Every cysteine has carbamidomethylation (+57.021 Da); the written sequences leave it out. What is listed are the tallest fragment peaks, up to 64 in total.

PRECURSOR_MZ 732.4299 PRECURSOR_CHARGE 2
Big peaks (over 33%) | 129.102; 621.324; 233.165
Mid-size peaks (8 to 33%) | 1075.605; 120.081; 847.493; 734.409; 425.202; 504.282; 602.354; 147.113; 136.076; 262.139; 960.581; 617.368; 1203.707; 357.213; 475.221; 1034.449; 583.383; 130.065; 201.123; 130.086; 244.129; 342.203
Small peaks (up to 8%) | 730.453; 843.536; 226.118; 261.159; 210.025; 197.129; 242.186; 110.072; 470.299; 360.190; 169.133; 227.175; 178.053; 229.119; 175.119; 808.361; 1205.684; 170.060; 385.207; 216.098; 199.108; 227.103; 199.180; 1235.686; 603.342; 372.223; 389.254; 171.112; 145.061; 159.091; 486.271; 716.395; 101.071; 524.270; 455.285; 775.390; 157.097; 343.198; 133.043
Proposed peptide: FLKN[Deamidated]IILPVYDK, probability 99%
Chemical formula: C72H114N14O18
Calculated monoisotopic mass: 1462.8436 Da
Share of listed intensity explained: 83%
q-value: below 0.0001
Protein match: Apolipoprotein B-100 (APOB, P04114)
Taxon: Homo sapiens
Precursor neutral mass: 1462.845 Da
Residues the ladder does not order: F1-L2
What each peak is: 147.113 y1+ +K | 262.139 y2+ +D | 425.202 y3+ +Y | 524.270 y4+ +V | 621.324 y5+ +P | 734.409 y6+ +L | 847.493 y7+ +I | 960.581 y8+ +I | 1075.605 y9+ +N[Deamidated] | 1203.707 y10+ +K | 602.354 y10++ | 261.159 b2+ +FL | 389.254 b3+ +K | 504.282 b4+ +N[Deamidated] | 617.368 b5+ +I | 730.453 b6+ +I | 843.536 b7+ +L | 129.102 y1-H2O+ | 130.086 y1-NH3+ | 244.129 y2-H2O+ | 716.395 y6-H2O+ | 372.223 b3-NH3+ | 486.271 b4-H2O+ | 357.213 b6-NH3++ | 233.165 a2+ | 169.133 PV-CO internal | 197.129 PV internal | 199.180 II-CO internal | 201.123 N[Deamidated]I-CO internal | 227.175 II internal | 229.119 N[Deamidated]I internal | 242.186 LK internal | 342.203 N[Deamidated]II internal | 360.190 PVY internal | 455.285 N[Deamidated]IIL internal | 470.299 LKN[Deamidated]I internal | 475.221 PVYD internal | 120.081 imm(F) | 136.076 imm(Y)

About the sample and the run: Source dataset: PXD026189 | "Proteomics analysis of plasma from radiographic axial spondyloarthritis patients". The sample was sourced from Homo sapiens. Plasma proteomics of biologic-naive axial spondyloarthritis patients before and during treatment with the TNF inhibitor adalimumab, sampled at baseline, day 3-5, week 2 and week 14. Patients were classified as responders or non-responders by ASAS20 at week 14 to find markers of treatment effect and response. The sample: material: depleted plasma; treatment: adalimumab; clinical group: axial spondyloarthritis, responder. Peptides were produced with trypsin as the protease. Acquisition was done on Q Exactive HF.